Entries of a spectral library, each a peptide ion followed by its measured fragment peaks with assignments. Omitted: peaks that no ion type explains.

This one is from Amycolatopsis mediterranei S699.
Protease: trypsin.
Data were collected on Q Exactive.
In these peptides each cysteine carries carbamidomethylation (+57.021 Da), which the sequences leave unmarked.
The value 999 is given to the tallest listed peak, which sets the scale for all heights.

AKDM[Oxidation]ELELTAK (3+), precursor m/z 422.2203
```text
[102.055,357] "E immonium"
[129.102,999] "y1-H2O"
[130.086,224] "y1-NH3"
[147.112,487] "y1"
[187.145,69] "int LT-CO"
[197.128,471] "int LT-H2O"
[200.139,251] "b2"
[215.140,237] "int LT"
[218.150,489] "y2"
[263.069,91] "int DM[Oxidation]"
[296.126,75] "b5++"
[319.197,689] "y3"
[392.112,117] "int DM[Oxidation]E"
[398.206,102] "b4-CH4SO"
[432.282,353] "y4"
[520.206,90] "int KDM[Oxidation]E"
[543.314,267] "y5-H2O"
[561.327,578] "y5"
[591.241,415] "b5"
```
Conf.: 0.99

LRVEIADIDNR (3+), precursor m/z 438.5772
```text
[102.055,30] "E immonium"
[112.087,19] "R-NH3 immonium"
[158.092,41] "y1-NH3"
[159.077,17] "int AD-CO"
[175.119,181] "y1"
[187.071,64] "int AD"
[201.123,209] "int VE-CO"
[229.118,61] "int VE"
[249.655,57] "b4++"
[253.165,67] "b2-NH3"
[259.141,35] "y4++"
[270.191,68] "b2"
[272.135,127] "y2-NH3"
[289.161,833] "y2"
[341.266,15] "a3"
[369.261,34] "b3"
[387.160,59] "y3-NH3"
[404.188,558] "y3"
[470.308,126] "a4"
[498.303,999] "b4"
[517.272,361] "y4"
[583.392,143] "a5"
[611.387,548] "b5"
[614.288,38] "y5-H2O"
[615.277,17] "y5-NH3"
[632.299,599] "y5"
[654.429,54] "a6"
[682.425,125] "b6"
[685.324,39] "y6-H2O"
[703.335,188] "y6"
[797.451,431] "b7"
```
Conf.: 0.99